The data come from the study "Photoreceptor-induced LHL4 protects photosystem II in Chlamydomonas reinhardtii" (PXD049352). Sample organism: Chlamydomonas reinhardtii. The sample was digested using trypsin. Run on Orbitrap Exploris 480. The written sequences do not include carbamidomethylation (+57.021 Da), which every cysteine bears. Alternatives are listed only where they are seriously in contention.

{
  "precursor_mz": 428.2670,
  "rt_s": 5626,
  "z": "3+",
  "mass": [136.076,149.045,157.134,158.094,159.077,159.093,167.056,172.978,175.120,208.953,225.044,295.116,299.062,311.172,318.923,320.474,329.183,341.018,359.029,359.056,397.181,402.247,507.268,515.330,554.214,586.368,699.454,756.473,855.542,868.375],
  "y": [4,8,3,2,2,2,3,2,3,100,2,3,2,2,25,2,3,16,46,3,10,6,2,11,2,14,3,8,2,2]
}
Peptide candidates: {"SAIGVVGLALNLR": "99%"}
PTMs: none
Formula: C57H103N17O16
Calculated mass: 1281.7769 Da
Matched intensity: 19%
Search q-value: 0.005
Source protein: Photosystem II D2 protein (psbD, P06007)
Protein positions: 282-294
Measured neutral mass: 1281.779 Da
Assigned peaks: 158.094 (y1-NH3), 159.077 (b2), 175.120 (y1), 311.172 (b4-H2O), 329.183 (b4), 402.247 (y3), 515.330 (y4), 586.368 (y5), 699.454 (y6), 756.473 (y7), 855.542 (y8)